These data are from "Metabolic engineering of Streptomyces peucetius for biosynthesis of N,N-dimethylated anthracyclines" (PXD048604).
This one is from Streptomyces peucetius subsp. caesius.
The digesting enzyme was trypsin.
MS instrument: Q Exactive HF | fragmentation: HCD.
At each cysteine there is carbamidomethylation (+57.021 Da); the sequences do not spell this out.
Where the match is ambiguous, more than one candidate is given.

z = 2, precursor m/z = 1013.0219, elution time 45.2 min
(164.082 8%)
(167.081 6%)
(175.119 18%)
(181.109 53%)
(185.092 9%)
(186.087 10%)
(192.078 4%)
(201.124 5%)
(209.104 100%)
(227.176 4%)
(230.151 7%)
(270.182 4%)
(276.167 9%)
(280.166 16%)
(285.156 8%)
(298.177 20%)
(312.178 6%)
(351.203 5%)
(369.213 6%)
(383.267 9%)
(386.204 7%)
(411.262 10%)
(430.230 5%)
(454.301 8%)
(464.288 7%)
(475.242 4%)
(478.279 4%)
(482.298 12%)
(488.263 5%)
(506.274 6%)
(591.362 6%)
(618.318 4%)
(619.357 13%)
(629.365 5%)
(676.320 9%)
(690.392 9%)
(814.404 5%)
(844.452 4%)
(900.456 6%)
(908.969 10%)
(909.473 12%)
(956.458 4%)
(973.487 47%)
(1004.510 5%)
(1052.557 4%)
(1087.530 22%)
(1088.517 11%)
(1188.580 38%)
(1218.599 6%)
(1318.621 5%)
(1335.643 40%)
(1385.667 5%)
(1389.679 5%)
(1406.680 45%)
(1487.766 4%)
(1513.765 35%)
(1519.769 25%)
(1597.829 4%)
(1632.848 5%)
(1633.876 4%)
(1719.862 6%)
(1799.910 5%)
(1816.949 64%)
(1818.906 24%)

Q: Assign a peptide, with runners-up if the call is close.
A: HAPSLLAFTNPTVNSYHR
Chance of being right: 99%
Could also be: none close

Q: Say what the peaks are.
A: 167.081 [PS-H2O internal], 175.119 [y1], 181.109 [a2], 185.092 [PS internal], 201.124 [SL internal], 209.104 [b2], 227.176 [LL internal], 280.166 [PSL-H2O internal], 298.177 [PSL internal], 312.178 [y2], 369.213 [APSL internal], 411.262 [PSLL internal], 475.242 [y3], 478.279 [a5], 482.298 [PSLLA internal], 488.263 [b5-H2O], 506.274 [b5], 591.362 [a6], 619.357 [b6], 629.365 [PSLLAF internal], 676.320 [y5], 690.392 [b7], 900.456 [y16-NH3++], 908.969 [y16++], 909.473 [y16++ isotope], 956.458 [y8-NH3], 973.487 [y8], 1004.510 [prec-NH3++], 1052.557 [b10], 1087.530 [y9], 1188.580 [y10], 1318.621 [y11-NH3], 1335.643 [y11], 1406.680 [y12], 1519.769 [y13], 1632.848 [y14], 1719.862 [y15], 1799.910 [y16-NH3], 1816.949 [y16]

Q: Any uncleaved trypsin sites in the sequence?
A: Missed sites: 0.

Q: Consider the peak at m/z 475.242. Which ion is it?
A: The peak at m/z 475.242 is the ion y3, which here means the last 3 residues (YHR), charge 1+.

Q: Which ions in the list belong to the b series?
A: b2, b5, b6, b7 and b10.